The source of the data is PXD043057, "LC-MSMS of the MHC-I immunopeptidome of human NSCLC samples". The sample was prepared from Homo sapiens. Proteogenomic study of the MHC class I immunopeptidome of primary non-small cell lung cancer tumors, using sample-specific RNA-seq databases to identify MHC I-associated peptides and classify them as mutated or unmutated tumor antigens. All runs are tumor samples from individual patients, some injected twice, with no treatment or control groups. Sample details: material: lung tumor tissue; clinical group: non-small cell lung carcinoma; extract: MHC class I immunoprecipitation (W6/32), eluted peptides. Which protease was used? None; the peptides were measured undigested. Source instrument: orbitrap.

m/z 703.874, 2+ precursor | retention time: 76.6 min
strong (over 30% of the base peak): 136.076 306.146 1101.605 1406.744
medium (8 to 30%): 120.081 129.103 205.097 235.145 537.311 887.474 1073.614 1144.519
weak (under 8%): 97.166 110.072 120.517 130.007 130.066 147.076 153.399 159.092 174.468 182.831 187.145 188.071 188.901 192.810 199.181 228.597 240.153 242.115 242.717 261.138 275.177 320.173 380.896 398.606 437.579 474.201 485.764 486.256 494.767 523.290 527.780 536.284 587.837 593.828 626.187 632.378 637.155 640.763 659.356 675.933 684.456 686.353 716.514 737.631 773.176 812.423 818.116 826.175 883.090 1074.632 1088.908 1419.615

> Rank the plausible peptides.
#1 RYPNKLDTITW: almost certain, 98%

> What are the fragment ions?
{"205.097": "y1+", "306.146": "y2+", "320.173": "b2+", "659.356": "b5+", "887.474": "b7+", "494.767": "b8++", "1101.605": "b9+", "485.764": "b8-H2O++", "486.256": "b8-NH3++", "1073.614": "a9+", "1406.744": "p+", "136.076": "immonium Y", "159.092": "immonium W"}

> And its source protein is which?
Lysophosphatidylcholine acyltransferase 1 (LPCAT1, Q8NF37), residues 237 to 247.

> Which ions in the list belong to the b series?
b2, b5, b7, b8 and b9.

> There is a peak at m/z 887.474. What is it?
The peak at m/z 887.474 comes from b7+, that is, the first 7 residues (RYPNKLD), charge 1+.